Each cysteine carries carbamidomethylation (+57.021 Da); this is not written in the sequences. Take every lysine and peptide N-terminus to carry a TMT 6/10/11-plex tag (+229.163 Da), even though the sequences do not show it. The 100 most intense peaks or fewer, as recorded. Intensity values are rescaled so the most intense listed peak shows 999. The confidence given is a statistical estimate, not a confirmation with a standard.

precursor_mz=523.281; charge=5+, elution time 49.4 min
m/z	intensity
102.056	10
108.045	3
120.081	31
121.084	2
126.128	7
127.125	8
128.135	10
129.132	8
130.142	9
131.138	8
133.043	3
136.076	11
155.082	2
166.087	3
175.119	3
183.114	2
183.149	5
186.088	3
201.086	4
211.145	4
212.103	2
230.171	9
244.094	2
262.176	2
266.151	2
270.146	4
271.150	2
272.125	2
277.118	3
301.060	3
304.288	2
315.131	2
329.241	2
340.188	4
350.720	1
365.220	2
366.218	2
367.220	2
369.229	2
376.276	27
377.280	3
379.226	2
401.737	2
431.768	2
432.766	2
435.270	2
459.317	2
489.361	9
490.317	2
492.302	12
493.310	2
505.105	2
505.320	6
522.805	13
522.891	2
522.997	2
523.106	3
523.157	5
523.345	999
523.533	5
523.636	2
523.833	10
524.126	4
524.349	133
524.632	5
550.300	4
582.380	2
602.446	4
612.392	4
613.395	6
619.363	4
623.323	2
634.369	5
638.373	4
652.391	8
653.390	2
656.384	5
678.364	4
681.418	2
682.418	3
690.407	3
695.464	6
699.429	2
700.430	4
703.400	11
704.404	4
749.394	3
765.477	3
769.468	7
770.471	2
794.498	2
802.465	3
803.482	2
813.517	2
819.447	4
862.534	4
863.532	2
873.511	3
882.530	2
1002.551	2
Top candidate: VYPNVAENESAEAFPLEFK (99%)
Calculated monoisotopic mass: 2611.3576 Da
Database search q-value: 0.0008
Protein match: Pro-opiomelanocortin (Pomc, P01194)
Position in protein: 145-163
Taxon: Rattus norvegicus
Order not fixed by the main ion series: P3-N4, N8-F14
Peaks accounted for: y1 at 376.28; y2 2+ at 262.18; y3 at 652.39; y4 at 765.48; y5 at 862.53; y5 2+ at 431.77; b1 at 329.24; b2 at 492.30; b4 at 703.40; b5 at 802.47; b6 at 873.51; b7 at 1002.55; y3-H2O at 634.37; internal AEA at 272.13; internal AEN at 315.13; internal PLE at 340.19; imm E at 102.06; imm F at 120.08; imm Y at 136.08; intact tag at 230.17; reporter ion at 126.13; reporter ion at 127.13; reporter ion at 128.14; reporter ion at 129.13; reporter ion at 130.14; reporter ion at 131.14; imm F M+1 at 121.08; y1 M+1 at 377.28; b2 M+1 at 493.31; y3 M+1 at 653.39; b4 M+1 at 704.40; y5 M+1 at 863.53

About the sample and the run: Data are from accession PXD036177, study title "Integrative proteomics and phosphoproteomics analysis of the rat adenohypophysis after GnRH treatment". Taxon: Rattus norvegicus. Sample conditions: material: adenohypophysis; multiplexed conditions: negative control and GnRH (gonadorelin) treated. The proteins had been digested by trypsin. Fragmentation by HCD; spectra measured on Q Exactive HF.